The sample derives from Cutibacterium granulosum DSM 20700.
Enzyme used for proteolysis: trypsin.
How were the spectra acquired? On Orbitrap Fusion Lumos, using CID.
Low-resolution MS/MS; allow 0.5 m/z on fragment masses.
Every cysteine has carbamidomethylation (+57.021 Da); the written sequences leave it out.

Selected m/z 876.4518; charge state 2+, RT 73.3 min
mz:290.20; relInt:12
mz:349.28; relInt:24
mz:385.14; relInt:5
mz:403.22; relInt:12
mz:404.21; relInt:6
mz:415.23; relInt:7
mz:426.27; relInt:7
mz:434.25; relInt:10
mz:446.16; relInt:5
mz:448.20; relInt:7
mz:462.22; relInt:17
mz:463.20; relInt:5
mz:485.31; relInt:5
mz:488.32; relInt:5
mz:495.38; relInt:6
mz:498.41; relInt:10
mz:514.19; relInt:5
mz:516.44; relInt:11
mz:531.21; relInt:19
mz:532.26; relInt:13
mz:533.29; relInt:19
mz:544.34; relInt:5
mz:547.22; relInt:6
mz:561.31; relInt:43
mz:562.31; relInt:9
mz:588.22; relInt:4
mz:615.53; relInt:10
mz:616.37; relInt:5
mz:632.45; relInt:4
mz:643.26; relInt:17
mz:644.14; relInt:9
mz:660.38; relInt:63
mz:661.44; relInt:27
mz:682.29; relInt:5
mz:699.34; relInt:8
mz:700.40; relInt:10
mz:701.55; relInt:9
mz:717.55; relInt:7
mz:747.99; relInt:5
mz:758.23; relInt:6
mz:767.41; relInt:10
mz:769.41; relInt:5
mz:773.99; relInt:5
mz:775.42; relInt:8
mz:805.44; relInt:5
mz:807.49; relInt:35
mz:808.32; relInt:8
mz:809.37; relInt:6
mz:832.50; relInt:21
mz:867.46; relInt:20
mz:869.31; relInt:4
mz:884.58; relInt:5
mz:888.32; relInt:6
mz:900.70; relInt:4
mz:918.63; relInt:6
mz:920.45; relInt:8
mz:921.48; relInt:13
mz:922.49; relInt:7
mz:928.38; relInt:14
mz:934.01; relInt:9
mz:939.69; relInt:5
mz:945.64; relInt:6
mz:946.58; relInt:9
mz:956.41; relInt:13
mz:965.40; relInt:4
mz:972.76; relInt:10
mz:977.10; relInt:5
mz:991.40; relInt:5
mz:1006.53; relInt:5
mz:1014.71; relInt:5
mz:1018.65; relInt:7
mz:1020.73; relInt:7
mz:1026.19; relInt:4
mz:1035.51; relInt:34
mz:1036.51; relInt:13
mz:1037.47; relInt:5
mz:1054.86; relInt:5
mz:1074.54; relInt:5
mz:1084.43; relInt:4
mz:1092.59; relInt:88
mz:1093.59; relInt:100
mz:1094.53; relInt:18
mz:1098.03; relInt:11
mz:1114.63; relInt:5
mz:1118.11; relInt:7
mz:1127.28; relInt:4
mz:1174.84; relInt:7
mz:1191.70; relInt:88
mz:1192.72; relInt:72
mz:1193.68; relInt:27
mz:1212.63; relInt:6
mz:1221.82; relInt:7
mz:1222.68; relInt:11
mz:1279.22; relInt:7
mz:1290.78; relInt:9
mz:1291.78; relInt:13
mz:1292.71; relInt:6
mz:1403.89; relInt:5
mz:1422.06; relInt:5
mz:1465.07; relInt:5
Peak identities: 290.20 = y2, 403.22 = y3, 531.21 = y4, 807.49 = y6, 920.45 = y7, 1035.51 = y8, 1092.59 = y9, 1191.70 = y10, 1290.78 = y11, 1403.89 = y12, 349.28 = b3, 462.22 = b4, 561.31 = b5, 717.55 = b7, 832.50 = b8, 945.64 = b9, 385.14 = y3-H2O, 514.19 = y4-NH3, 544.34 = b5-NH3, 699.34 = b7-H2O, 700.40 = b7-NH3, 434.25 = a4, 533.29 = a5, 632.45 = a6, 643.26 = y5-NH3 or b6-NH3, 660.38 = y5 or b6, 867.46 = parent-H2O++, 463.20 = b4 isotope, 562.31 = b5 isotope, 808.32 = y6 isotope, 1036.51 = y8 isotope, 1192.72 = y10 isotope
ID: YGQLVVGDLFEQLDR [almost certain]
PTMs: none | Chemical formula: C79H122N20O25 | Calculated mass: 1750.8890 Da | Precursor mass error: +0.0 ppm | Backbone bonds with an ion: 10 of 14 | Neutral mass: 1750.889 Da